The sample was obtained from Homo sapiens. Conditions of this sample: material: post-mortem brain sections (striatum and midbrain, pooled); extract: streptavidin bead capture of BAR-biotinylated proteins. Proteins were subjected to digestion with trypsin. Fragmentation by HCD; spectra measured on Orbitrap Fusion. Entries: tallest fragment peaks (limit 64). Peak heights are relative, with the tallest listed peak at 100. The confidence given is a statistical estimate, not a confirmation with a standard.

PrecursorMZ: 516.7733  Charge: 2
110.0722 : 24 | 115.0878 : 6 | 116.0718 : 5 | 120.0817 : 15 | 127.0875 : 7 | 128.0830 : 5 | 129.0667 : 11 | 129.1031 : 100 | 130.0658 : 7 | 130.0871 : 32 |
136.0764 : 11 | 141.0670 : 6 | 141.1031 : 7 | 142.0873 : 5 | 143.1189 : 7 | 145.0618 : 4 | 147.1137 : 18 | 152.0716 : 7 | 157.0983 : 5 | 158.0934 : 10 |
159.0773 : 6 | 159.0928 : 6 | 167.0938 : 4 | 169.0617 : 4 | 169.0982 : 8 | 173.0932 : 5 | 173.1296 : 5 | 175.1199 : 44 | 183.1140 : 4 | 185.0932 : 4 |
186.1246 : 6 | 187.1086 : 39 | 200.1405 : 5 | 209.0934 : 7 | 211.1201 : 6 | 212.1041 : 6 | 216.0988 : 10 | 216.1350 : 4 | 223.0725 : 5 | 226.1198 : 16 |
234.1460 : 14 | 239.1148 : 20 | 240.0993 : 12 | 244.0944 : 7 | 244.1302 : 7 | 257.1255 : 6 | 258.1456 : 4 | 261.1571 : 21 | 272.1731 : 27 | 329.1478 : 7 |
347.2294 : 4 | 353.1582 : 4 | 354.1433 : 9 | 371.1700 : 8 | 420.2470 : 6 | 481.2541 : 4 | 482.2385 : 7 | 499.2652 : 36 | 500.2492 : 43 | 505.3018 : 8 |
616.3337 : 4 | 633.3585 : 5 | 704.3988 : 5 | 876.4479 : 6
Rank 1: GVD[Carbamidomethyl]AQGTLSK 90%
Modifications: carbamidomethylation on D3
Calculated mass: 1031.5247 Da
Precursor mass error: +7.1 ppm
Explained intensity: 29%
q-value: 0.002
Protein's organism: Homo sapiens
Observed mass: 1031.532 Da
Stretches of unproven order: G1-V2, G6-T7
Marked peaks: 129.1031: a2+, 130.0871: y1-NH3+, 147.1137: y1+, 234.1460: y2+, 505.3018: y5+, 329.1478: b3+, 876.4479: y8+, 257.1255: int(AQG), 704.3988: y7+, 633.3585: y6+, 157.0983: b2+, 216.1350: y2-H2O+, 347.2294: y3+, 616.3337: y6-NH3+